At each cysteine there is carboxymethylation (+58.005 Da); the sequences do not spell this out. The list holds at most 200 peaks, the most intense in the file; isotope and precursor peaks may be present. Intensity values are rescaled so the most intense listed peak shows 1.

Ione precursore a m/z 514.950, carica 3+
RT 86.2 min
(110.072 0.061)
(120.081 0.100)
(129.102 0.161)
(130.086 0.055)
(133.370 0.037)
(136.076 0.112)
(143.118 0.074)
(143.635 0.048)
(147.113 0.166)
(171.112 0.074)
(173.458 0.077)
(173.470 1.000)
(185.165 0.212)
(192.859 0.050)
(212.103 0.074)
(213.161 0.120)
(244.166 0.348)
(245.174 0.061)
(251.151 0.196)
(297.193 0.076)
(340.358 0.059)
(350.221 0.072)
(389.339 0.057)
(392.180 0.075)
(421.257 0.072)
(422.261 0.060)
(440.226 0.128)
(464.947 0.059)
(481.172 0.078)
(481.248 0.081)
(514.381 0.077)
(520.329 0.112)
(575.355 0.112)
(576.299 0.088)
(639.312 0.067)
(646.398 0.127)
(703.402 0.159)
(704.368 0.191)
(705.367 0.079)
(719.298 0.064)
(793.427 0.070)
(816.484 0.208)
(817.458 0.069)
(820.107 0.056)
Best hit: IHVAVTEM[Oxidation]AALFPK
Probability correct: 99%
Monoisotopic mass: 1541.8276 Da | Backbone bonds with an ion: 9 of 13 | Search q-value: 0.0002 | Protein match: ARF GTPase-activating protein GIT2 (GIT2, Q14161) | Taxon: Homo sapiens | Observed mass: 1541.828 Da
Assigned peaks:
mz,ion
244.17,y2+
251.15,b2+
147.11,y1+
129.10,y1-H2O+
440.23,b8-H2O++
646.40,y6+
575.36,y5+
520.33,b5+
120.08,imm(F)
421.26,b4+
350.22,b3+
793.43,y7+
110.07,imm(H)
130.09,y1-NH3+

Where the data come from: The sample material stems from Homo sapiens. Conditions of this sample: material: immortalized podocytes, streptavidin pulldown; treatment: BioID bait Rac1; genotype: nucleotide-free mutant. The peptides result from digestion with trypsin. For these measurements the instrument was Orbitrap Fusion.